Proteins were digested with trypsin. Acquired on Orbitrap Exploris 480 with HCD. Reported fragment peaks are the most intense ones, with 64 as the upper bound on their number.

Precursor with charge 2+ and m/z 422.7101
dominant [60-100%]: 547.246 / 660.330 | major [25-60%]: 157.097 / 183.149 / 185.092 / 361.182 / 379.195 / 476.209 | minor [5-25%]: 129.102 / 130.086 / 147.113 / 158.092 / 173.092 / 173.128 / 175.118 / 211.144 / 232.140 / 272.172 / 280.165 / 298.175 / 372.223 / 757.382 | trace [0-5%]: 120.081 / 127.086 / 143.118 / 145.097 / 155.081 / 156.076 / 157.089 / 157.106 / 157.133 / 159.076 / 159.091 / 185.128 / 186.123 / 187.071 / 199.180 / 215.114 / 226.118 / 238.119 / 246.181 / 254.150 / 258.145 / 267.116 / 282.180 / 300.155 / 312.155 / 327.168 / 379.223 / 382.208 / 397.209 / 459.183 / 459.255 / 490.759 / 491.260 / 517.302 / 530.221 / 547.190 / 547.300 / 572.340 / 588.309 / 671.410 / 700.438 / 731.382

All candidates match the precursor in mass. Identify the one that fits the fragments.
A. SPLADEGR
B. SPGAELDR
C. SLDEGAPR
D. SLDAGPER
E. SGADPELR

Which one? A, SPLADEGR.

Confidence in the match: high, 99%
Ion assignments: 547.246 (y5) | 660.330 (y6) | 157.097 (a2) | 361.182 (y3) | 185.092 (b2) | 183.149 (internal PL-CO) | 476.209 (y4) | 379.195 (y7++) | 232.140 (y2) | 175.118 (y1) | 211.144 (internal PL) | 298.175 (b3) | 757.382 (y7) | 280.165 (b3-H2O) | 158.092 (y1-NH3) | 215.114 (y2-NH3) | 187.071 (internal AD) | 185.128 (internal LA) | 157.133 (internal LA-CO) | 159.076 (internal AD-CO) | 397.209 (internal PLAD) | 530.221 (y5-NH3) | 282.180 (internal PLA) | 459.183 (y4-NH3) | 300.155 (internal LAD)